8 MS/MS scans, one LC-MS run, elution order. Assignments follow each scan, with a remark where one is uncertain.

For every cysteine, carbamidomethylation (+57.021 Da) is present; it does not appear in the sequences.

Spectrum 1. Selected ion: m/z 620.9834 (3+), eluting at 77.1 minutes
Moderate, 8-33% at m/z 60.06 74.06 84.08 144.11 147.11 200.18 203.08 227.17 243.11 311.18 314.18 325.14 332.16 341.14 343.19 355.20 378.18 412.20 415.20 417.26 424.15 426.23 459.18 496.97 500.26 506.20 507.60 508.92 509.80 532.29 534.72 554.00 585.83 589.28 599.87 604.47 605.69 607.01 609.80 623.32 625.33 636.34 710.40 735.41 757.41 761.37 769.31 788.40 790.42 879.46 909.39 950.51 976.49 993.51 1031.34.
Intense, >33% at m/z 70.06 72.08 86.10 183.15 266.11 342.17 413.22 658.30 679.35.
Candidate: NQVAMNPINTVFDAK(carb)R [probable, 90%]
Fragment ions:
imm P	70.06
imm V	72.08
imm T	74.06
imm L/I	86.10
b2	243.11
a3	314.18
b3	342.17
b4	413.22
y3	417.26
internal PINT	426.23
y4	532.29
b6	658.30
y5	679.35
y7	879.46
y8-NH3	976.49
y8	993.51

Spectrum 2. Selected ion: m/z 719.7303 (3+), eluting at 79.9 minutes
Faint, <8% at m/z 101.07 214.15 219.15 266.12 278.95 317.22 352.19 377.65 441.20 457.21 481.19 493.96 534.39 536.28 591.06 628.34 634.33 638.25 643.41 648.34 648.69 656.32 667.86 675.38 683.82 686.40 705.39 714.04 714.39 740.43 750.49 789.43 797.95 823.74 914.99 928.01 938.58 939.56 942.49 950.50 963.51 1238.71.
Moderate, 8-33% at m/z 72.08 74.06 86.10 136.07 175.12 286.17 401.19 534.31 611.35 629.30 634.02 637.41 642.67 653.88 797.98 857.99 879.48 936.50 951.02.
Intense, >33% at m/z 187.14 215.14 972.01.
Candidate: TLADYNIQK(carb)ESTLHLVLR [probable, 90%]
Fragment ions:
imm V	72.08
a1	74.06
imm L/I	86.10
imm Q	101.07
imm Y	136.07
y1	175.12
a2	187.14
b2	215.14
b3	286.17
b4	401.19
y9^2	534.31
y10-NH3^2	611.35
y5	637.41
y16^3	648.34
y11-NH3^2	675.38
parent-NH3^3	714.04
y12^2	740.43
y6	750.49
y15^2	936.50
y8	938.58
y16-NH3^2	963.51
y16^2	972.01
y10	1238.71

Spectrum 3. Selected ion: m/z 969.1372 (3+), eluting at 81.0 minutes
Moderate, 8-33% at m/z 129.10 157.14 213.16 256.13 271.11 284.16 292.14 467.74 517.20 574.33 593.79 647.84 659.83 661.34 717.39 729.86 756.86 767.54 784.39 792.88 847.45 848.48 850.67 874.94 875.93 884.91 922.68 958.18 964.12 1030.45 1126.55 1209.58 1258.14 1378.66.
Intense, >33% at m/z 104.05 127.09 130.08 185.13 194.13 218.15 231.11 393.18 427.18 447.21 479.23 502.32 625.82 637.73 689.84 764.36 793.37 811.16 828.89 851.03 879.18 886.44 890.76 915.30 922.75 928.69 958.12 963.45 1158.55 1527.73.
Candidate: K(carb)HTGPGILSMANAGPGTNGSQFFICTAK [outside chance, 25%]; else (carb)-KHTGPGILSMANAGPGTNGSQFFICTAK [outside chance, 5%]
Fragment ions (best match):
imm M	104.05
y1-H2O	129.10
y1-NH3	130.08
y2	218.15
y4-H2O^2	231.11
b2-NH3	292.14
b3-NH3	393.18
y4	479.23
b12^2	625.82
b13^2	661.34
b14^2	689.84
b15-NH3^2	729.86
y14^2	764.36
y15^2	792.88
y15^2 M+1	793.37
y7	886.44
parent-NH3^3	963.45
y10	1158.55
y14	1527.73

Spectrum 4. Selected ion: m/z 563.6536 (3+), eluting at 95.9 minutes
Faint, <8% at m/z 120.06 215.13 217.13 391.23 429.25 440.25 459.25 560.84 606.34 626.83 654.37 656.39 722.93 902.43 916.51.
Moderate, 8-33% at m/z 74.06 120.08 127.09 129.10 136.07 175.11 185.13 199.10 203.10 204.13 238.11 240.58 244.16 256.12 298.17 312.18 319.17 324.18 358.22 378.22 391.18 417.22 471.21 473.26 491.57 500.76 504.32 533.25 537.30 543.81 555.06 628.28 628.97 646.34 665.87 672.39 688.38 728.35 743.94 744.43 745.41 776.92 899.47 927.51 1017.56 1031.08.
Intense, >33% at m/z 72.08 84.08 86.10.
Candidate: TTLTAAITK(carb)VLAEEGK [probable, 90%]
Fragment ions:
imm V	72.08
y1^2	74.06
imm K-NH3	84.08
imm L/I	86.10
a2	175.11
internal AI	185.13
b2	203.10
y2	204.13
b3-H2O	298.17
y9-NH3^2	500.76
y5	533.25
y6	646.34
b7	672.39
y14^2	743.94
y7	745.41
y8-NH3	899.47
y8	916.51
b9-NH3	927.51
y9	1017.56

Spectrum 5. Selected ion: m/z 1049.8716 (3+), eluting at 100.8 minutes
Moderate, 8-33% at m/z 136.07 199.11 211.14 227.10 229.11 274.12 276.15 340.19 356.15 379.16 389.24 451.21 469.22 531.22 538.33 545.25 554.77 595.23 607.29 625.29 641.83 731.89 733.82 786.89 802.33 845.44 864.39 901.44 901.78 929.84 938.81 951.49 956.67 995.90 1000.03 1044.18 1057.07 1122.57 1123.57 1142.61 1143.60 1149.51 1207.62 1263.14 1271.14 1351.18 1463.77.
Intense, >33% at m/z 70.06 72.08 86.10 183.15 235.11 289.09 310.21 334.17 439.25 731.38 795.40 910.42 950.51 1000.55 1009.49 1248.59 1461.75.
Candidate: YAVICQEN(deam)GLVPIVEPEILVDGPHDIEK [probable, 85%]
Fragment ions:
imm P	70.06
imm V	72.08
imm L/I	86.10
imm Y	136.07
internal PI-CO	183.15
internal EP-CO	199.11
internal PI	211.14
internal EP	227.10
b2	235.11
y2	276.15
internal LVP	310.21
b3	334.17
internal PEI	340.19
internal EPE	356.15
y3	389.24
internal PIVE	439.25
internal ICQE	531.22
b5	607.29
y13^2	731.38
y14-H2O^2	786.89
y7	795.40
y15^2	845.44
b7	864.39
y8	910.42
y25^3	938.81
y17^2	950.51
y18^2	1000.03
y9	1009.49
parent-NH3^3	1044.18
y10	1122.57
y10 M+1	1123.57
y21^2	1142.61
b10	1149.51
b11	1248.59
y23^2	1271.14
y24^2	1351.18
y13	1461.75

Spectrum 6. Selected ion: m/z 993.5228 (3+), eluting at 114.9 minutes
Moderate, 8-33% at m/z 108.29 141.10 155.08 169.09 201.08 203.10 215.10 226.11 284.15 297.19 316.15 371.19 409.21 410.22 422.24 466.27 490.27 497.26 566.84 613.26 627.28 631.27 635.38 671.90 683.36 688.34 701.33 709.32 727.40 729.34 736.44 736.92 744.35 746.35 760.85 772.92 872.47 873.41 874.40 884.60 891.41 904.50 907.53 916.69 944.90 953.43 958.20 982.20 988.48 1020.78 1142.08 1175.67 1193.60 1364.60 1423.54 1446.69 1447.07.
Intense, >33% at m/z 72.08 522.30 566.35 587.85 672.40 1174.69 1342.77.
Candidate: VDTNSNLFTTVTVDEPAPGLK(carb)TILSFR [uncertain, 40%]
Fragment ions:
imm V	72.08
internal PG	155.08
internal TT	203.10
b2	215.10
b3	316.15
y3	409.21
y4	522.30
y10^2	587.85
b6-H2O	613.26
b6	631.27
y5	635.38
y12^2	671.90
y12^2 M+1	672.40
y13-H2O^2	727.40
y6	736.44
b7	744.35
b8-H2O	873.41
b8-NH3	874.40
b8	891.41
y7	907.53
y10	1174.69
y12	1342.77

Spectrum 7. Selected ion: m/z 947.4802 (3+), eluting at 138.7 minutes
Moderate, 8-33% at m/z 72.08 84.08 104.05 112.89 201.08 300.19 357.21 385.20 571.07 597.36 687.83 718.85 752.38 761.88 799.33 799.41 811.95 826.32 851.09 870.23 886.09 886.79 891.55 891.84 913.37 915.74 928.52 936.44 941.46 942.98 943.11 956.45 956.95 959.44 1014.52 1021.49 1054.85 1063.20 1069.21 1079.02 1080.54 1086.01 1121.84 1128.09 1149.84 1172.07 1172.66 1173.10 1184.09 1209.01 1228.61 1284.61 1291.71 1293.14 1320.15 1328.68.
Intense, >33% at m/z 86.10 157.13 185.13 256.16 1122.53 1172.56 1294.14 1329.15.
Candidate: none found

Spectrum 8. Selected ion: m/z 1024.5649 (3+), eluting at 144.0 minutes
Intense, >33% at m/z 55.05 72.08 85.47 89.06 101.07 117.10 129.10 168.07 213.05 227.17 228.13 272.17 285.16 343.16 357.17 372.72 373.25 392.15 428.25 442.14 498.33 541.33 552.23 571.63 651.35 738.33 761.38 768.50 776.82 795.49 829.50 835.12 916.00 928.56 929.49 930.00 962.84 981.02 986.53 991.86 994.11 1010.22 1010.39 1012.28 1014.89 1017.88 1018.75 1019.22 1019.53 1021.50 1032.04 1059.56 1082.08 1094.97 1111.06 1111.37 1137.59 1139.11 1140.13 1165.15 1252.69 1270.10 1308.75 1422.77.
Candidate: unidentified

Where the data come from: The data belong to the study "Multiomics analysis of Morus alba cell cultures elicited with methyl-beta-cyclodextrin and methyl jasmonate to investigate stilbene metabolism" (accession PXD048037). Species: Morus alba. Lyophilized cells washed, phenol protein extraction, methanol/ammonium acetate precipitation, trypsin digestion, C18 cleanup; Agilent 1290 UHPLC with AdvanceBio Peptide mapping column, 3-40% ACN gradient, 6550 iFunnel Q-TOF, Auto MS/MS top 20, label-free. Experimental condition: material: suspension culture cells; extract: total protein, phenol extraction, tryptic digest. Enzyme: trypsin. Acquisition details: instrument 6550 iFunnel Q-TOF LC/MS, fragmentation CID.